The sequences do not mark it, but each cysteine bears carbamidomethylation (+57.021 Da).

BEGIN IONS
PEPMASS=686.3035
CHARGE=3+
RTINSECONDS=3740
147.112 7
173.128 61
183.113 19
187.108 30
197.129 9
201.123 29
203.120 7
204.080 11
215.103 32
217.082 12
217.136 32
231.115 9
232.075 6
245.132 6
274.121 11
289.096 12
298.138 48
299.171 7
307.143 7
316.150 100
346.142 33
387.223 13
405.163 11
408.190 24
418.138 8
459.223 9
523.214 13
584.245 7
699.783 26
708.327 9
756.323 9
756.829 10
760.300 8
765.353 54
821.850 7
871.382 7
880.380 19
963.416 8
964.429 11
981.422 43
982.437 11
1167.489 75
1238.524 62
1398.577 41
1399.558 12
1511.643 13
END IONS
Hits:
  VTDVMLCAGETDGGKDTCK [secure]
Intensity explained: 89%; Cleavages seen: 15 of 18; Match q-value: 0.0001; Order taken from the database: V1-T2, G9-E10, G14-K15
What each peak is: y1+ +K = 147.112; y2+ +C = 307.143; y3+ +T = 408.190; y4+ +D = 523.214; y6+ +GK = 708.327; y7+ +G = 765.353; y8+ +D = 880.380; y9+ +T = 981.422; y11+ +GE = 1167.489; y11++ = 584.245; y12+ +A = 1238.524; y13++ +C = 699.783; y14+ +L = 1511.643; y14++ = 756.323; y15++ +M = 821.850; y16++ +V = 871.382; b2+ +VT = 201.123; b3+ +D = 316.150; y9-H2O+ = 963.416; b2-H2O+ = 183.113; b3-H2O+ = 298.138; a2+ = 173.128; DV-CO internal = 187.108; VM-CO internal = 203.120; CA-CO internal = 204.080; DV internal = 215.103; TD internal = 217.082; ML-CO internal = 217.136; VM internal = 231.115; CA internal = 232.075; ML internal = 245.132; LC internal = 274.121; CAG internal = 289.096; DVM internal = 346.142; MLC internal = 405.163; CAGE internal = 418.138; DVML internal = 459.223; y14++ 13C = 756.829

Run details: Digestion enzyme: trypsin. Analysis was carried out on Q Exactive Plus.